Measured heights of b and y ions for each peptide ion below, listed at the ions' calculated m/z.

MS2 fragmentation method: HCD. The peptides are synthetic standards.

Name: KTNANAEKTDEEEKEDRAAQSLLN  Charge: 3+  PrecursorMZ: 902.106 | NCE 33
133.061; 518 (y1+) / 230.150; 168 (b2+) / 246.145; 572 (y2+) / 344.193; 204 (b3+) / 415.230; 272 (b4+) / 529.273; 184 (b5+) / 537.265; 304 (b10++) / 600.310; 267 (b6+) / 666.307; 173 (b12++) / 729.353; 720 (b7+) /
730.829; 250 (b13++) / 794.876; 270 (b14++) / 857.448; 466 (b8+) / 872.495; 198 (y8+) / 958.495; 215 (b9+) / 987.522; 253 (y9+) / 1065.999; 707 (b19++) / 1073.522; 331 (b10+) / 1116.564; 414 (y10+) / 1130.028; 507 (b20++) /
1173.544; 536 (b21++) / 1202.565; 217 (b11+) / 1230.086; 999 (b22++) / 1238.083; 232 (y22++) / 1244.659; 198 (y11+)

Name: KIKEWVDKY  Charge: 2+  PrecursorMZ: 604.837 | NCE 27
182.081; 261 (y1+) / 242.186; 129 (b2+) / 310.176; 321 (y2+) / 343.205; 18 (b5++) / 370.281; 70 (b3+) / 425.203; 157 (y3+) / 450.253; 40 (b7++) / 484.248; 95 (y7++) / 499.324; 80 (b4+) / 514.300; 999 (b8++) /
524.271; 70 (y4+) / 540.790; 44 (y8++) / 685.403; 72 (b5+) / 710.351; 146 (y5+) / 784.472; 284 (b6+) / 839.393; 138 (y6+) / 899.499; 607 (b7+) / 967.488; 544 (y7+) / 1080.572; 284 (y8+)

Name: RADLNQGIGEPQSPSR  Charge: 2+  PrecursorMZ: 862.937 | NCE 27
175.119; 135 (y1+) / 228.146; 76 (b2+) / 343.172; 757 (b3+) / 359.204; 62 (y3+) / 429.209; 74 (y8++) / 446.236; 73 (y4+) / 456.257; 74 (b4+) / 570.299; 55 (b5+) / 671.347; 921 (y6+) / 698.358; 50 (b6+) /
755.379; 65 (b7+) / 800.390; 49 (y7+) / 857.411; 88 (y8+) / 868.464; 98 (b8+) / 1027.517; 77 (y10+) / 1054.528; 999 (b10+) / 1155.575; 47 (y11+) / 1269.618; 68 (y12+) / 1279.639; 105 (b12+) / 1366.671; 131 (b13+) /
1382.702; 580 (y13+) / 1497.729; 61 (y14+) / 1568.766; 107 (y15+)

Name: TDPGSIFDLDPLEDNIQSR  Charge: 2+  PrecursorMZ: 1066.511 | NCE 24
175.119; 14 (y1+) / 217.082; 12 (b2+) / 262.151; 34 (y2+) / 314.135; 10 (b3+) / 371.156; 13 (b4+) / 390.210; 39 (y3+) / 458.188; 29 (b5+) / 503.294; 12 (y4+) / 571.272; 119 (b6+) / 617.337; 41 (y5+) /
718.341; 94 (b7+) / 732.363; 46 (y6+) / 781.378; 10 (y13++) / 833.368; 45 (b8+) / 837.920; 10 (y14++) / 861.406; 26 (y7+) / 881.436; 12 (y15++) / 946.452; 94 (b9+) / 958.473; 999 (y17++) / 1015.987; 21 (y18++) /
1061.479; 109 (b10+) / 1071.543; 407 (y9+) / 1186.570; 195 (y10+) / 1299.654; 93 (y11+) / 1400.658; 13 (b13+) / 1414.681; 113 (y12+) / 1561.749; 187 (y13+) / 1629.728; 9 (b15+) / 1674.833; 26 (y14+) / 1761.865; 11 (y15+)

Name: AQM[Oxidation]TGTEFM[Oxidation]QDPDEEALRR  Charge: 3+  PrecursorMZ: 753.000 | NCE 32
175.119; 143 (y1+) / 200.103; 633 (b2+) / 258.174; 40 (y4++) / 322.696; 39 (y5++) / 347.138; 126 (b3+) / 387.217; 173 (y6++) / 448.186; 27 (b4+) / 493.257; 999 (y8++) / 515.341; 38 (y4+) / 550.770; 26 (y9++) /
614.799; 62 (y10++) / 644.384; 34 (y5+) / 688.317; 83 (y11++) / 761.851; 188 (y12++) / 773.426; 141 (y6+) / 826.373; 112 (y13++) / 876.896; 107 (y14++) / 905.407; 338 (y15++) / 955.931; 394 (y16++) / 985.506; 528 (y8+) /
1029.449; 280 (y17++)

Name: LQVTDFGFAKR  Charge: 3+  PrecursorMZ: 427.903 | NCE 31
175.119; 308 (y1+) / 242.150; 704 (b2+) / 261.163; 94 (y4++) / 289.674; 143 (y5++) / 303.214; 104 (y2+) / 341.218; 56 (b3+) / 363.208; 820 (y6++) / 374.251; 338 (y3+) / 420.722; 401 (y7++) / 471.246; 904 (y8++) /
520.780; 662 (y9++) / 557.293; 44 (b5+) / 578.341; 999 (y5+) / 584.809; 87 (y10++) / 725.409; 685 (y6+) / 840.436; 709 (y7+) / 941.484; 519 (y8+)

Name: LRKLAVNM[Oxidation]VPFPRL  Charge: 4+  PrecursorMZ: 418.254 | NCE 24
132.102; 34 (y1+) / 193.132; 15 (y3++) / 256.189; 9 (b4++) / 265.845; 16 (b7+++) / 270.192; 17 (b2+) / 288.203; 10 (y2+) / 314.857; 209 (b8+++) / 315.192; 217 (y5++) / 341.242; 12 (b6++) / 347.879; 11 (b9+++) /
380.230; 5 (b10+++) / 385.256; 502 (y3+) / 398.264; 339 (b7++) / 471.781; 534 (b8++) / 521.315; 369 (b9++) / 532.324; 91 (y4+) / 569.842; 25 (b10++) / 582.409; 4 (b5+) / 629.377; 999 (y5+) / 681.477; 14 (b6+) /
728.445; 6 (y6+) / 795.520; 4 (b7+) / 942.555; 4 (b8+)

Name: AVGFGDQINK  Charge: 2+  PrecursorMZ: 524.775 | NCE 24
147.113; 73 (y1+) / 171.113; 792 (b2+) / 228.134; 186 (b3+) / 261.156; 100 (y2+) / 374.240; 27 (y3+) / 375.203; 78 (b4+) / 411.211; 54 (y7++) / 432.224; 16 (b5+) / 439.722; 234 (y8++) / 489.256; 169 (y9++) /
502.298; 42 (y4+) / 547.251; 14 (b6+) / 617.325; 46 (y5+) / 674.347; 384 (y6+) / 788.394; 24 (b8+) / 821.415; 111 (y7+) / 878.437; 999 (y8+) / 902.437; 12 (b9+) / 977.505; 8 (y9+)

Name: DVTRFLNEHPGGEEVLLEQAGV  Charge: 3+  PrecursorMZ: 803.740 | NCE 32
118.086; 200 (y1+) / 175.108; 376 (y2+) / 215.103; 20 (b2+) / 246.145; 220 (y3+) / 374.203; 91 (y4+) / 472.251; 21 (b4+) / 503.246; 20 (y5+) / 556.778; 55 (b9++) / 605.304; 10 (b10++) / 616.330; 17 (y6+) /
619.320; 13 (b5+) / 633.815; 26 (b11++) / 662.326; 36 (b12++) / 726.847; 128 (b13++) / 729.414; 7 (y7+) / 732.404; 35 (b6+) / 791.368; 696 (b14++) / 840.902; 999 (b15++) / 846.447; 29 (b7+) / 897.444; 933 (b16++) /
953.987; 211 (b17++) / 975.489; 91 (b8+) / 1018.508; 156 (b18++) / 1082.537; 49 (b19++) / 1112.548; 251 (b9+)